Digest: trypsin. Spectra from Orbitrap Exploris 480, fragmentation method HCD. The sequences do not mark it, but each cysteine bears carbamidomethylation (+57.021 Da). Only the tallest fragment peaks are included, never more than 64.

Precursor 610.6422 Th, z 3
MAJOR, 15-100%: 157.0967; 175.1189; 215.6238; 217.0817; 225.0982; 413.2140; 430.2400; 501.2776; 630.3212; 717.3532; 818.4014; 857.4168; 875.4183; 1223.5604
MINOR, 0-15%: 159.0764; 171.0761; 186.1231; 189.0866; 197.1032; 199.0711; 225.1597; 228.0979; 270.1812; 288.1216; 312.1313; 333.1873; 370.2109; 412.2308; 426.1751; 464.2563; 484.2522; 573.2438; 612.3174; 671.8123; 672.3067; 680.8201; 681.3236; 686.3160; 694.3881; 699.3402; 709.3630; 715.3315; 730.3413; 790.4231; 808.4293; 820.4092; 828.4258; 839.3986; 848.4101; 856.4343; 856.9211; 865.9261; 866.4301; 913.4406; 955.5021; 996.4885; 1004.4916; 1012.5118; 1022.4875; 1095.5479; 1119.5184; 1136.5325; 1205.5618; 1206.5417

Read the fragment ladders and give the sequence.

The precursor is at m/z 610.6422, its charge is 3+, and its neutral mass is 1828.905 Da.

From a start of water plus a proton (19.018), the y ions read from the C-terminal end:
y1 175.1189: +156.1011 = R
y3 333.1873: +158.0684 = perhaps A + S, or G + T (order unknown)
y4 430.2400: +97.0527 = P
y5 501.2776: +71.0376 = A
y6 630.3212: +129.0436 = E
y7 717.3532: +87.0320 = S
y8 818.4014: +101.0482 = T
y9 875.4183: +57.0169 = G
y10 1022.4875: +147.0692 = F
y11 1136.5325: +114.0450 = N
y12 1223.5604: +87.0279 = S
Between the last y ion and the whole peptide (MH+): 606.35 = a stretch that the mass alone does not identify

b series, read from the N-terminus, starting from a proton (1.007):
b? 157.0967: +156.0894 = perhaps R, or G + V (order unknown)
b? 270.1812: +113.0845 = L/I
b? 694.3881: +424.2069 = a stretch that the mass alone does not identify
b? 808.4293: +114.0412 = N
b? 955.5021: +147.0728 = F
b? 1012.5118: +57.0097 = G

Across the two ladders, b 270.1812 to the complement of y 1223.5604: 337.18 = a stretch that the mass alone does not identify

Together the steps give {156.0894}L{337.18}SNFGTSEAP{158.0684}R, with each open stretch written as its mass. L = Leu or Ile.

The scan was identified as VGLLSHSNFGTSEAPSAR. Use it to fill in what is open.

156.0894 = VG (calculated 156.090)
337.18 = LSH (calculated 337.175)
158.0684 = SA (calculated 158.069)
Whole peptide: calculated 1828.907 Da, measured 1828.905.

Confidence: 99%
Labelled peaks:
175.1189 y1
333.1873 y3
430.2400 y4
215.6238 y4 2+
501.2776 y5
630.3212 y6
717.3532 y7
818.4014 y8
875.4183 y9
1022.4875 y10
1136.5325 y11
1223.5604 y12
680.8201 y13 2+
865.9261 y17 2+
157.0967 b2
270.1812 b3
694.3881 b7
808.4293 b8
955.5021 b9
1012.5118 b10
412.2308 y4-H2O
413.2140 y4-NH3
484.2522 y5-NH3
699.3402 y7-H2O
857.4168 y9-H2O
1205.5618 y12-H2O
1206.5417 y12-NH3
671.8123 y13-H2O 2+
672.3067 y13-NH3 2+
715.3315 y14-H2O 2+
856.9211 y17-H2O 2+
790.4231 b8-H2O
1095.5479 b11-H2O
159.0764 internal GT
171.0761 internal TS-H2O
189.0866 internal TS
197.1032 internal SH-CO
199.0711 internal SE-H2O
217.0817 internal SE
225.0982 internal SH
312.1313 internal SHS
426.1751 internal SHSN
681.3236 y13 2+ 13C
866.4301 y17 2+ 13C